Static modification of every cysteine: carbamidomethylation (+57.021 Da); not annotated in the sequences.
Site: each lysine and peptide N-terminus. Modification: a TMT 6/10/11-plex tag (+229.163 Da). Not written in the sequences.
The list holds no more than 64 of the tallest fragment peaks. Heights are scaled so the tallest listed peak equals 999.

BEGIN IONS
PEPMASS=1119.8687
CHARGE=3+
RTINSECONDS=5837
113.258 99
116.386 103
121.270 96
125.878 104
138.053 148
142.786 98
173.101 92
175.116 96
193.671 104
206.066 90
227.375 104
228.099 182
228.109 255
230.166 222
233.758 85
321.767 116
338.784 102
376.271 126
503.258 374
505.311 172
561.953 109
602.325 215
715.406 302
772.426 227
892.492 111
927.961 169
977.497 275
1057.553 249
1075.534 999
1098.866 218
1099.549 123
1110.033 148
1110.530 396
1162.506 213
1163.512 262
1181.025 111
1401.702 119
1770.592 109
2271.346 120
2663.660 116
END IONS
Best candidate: SADVLGVADGVGGWRDYGVDPSQFSGTLM(ox)R [60%]
Precursor neutral mass: 3356.584 Da
Fragment matches: {"y(1)": 175.116, "intact tag": 230.166, "b(3)": 503.258, "b(4)": 602.325, "b(5)": 715.406, "b(6)": 772.426, "b(9)": 1057.553, "y(10)-CH4SO": 1075.534, "b(20)++": 1110.033}

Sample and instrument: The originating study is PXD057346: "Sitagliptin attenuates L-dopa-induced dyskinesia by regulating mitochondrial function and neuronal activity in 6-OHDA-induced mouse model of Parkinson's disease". Origin (species): Mus musculus. The sample: run type: fraction series; material: striatum; mixed conditions: vehicle + L-dopa and sitagliptin + L-dopa; fraction: fraction 05. The sample was digested using trypsin. MS instrument: Orbitrap Exploris 240 | fragmentation: HCD.